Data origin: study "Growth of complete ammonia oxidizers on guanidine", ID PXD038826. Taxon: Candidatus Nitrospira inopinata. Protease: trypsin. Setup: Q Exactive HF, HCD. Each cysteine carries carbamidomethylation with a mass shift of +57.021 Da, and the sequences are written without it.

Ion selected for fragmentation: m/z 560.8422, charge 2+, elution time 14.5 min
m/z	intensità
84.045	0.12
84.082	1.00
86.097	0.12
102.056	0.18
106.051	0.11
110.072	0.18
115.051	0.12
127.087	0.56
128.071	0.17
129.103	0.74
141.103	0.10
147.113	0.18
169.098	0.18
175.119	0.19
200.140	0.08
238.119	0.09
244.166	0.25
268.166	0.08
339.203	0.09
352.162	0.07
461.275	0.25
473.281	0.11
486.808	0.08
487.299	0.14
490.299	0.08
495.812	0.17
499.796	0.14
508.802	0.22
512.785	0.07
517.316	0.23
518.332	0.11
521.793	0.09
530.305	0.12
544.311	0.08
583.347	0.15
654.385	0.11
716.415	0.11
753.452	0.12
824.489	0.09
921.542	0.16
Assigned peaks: [(84.045, "E-18 immonium"), (84.082, "K-17 immonium"), (86.097, "L/I immonium"), (102.056, "E immonium"), (129.103, "y1-18"), (147.113, "y1"), (200.140, "b2"), (244.166, "y2"), (268.166, "int. PAV"), (339.203, "int. APAV"), (461.275, "y9(2+)"), (583.347, "y5"), (654.385, "y6"), (753.452, "y7"), (824.489, "y8"), (921.542, "y9")]
Best match: KAPAVAPIEPK - confident
Precursor mass error: +4.1 ppm
Share of listed intensity explained: 51%
Cleavages seen: 7 of 10
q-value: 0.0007
Order not shown by the fragments: K1-A2, P7-E9